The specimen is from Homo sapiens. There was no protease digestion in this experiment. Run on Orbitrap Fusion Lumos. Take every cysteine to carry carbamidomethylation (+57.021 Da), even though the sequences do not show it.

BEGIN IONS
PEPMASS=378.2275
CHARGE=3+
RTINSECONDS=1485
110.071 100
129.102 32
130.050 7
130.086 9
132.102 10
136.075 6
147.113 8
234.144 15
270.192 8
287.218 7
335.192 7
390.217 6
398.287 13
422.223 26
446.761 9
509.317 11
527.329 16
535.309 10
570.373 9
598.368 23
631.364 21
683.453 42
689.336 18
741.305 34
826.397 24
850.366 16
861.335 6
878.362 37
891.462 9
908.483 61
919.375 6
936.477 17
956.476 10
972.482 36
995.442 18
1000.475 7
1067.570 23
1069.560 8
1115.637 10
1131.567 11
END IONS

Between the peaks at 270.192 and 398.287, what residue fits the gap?
gap=128.095; residue=lysine (K); residue mass=128.095

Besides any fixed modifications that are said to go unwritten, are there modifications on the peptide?
The answer is no.

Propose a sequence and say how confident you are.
{"RLKEAISTSK": "99%"}

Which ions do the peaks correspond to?
y1-H2O: 129.102
y1-NH3: 130.086
y1: 147.113
y2: 234.144
b2: 270.192
y3: 335.192
b3: 398.287
y4: 422.223
b4-H2O: 509.317
b4: 527.329
y5: 535.309
a5: 570.373
b5: 598.368

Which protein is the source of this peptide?
Synaptosomal-associated protein 29 (SNAP29, O95721), residues 145 to 154.

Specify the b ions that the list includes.
b2, b3, b4 and b5.

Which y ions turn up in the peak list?
y1, y2, y3, y4 and y5.

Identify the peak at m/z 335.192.
The signal at m/z 335.192 corresponds to y3, namely the last 3 residues (TSK), charge 1+.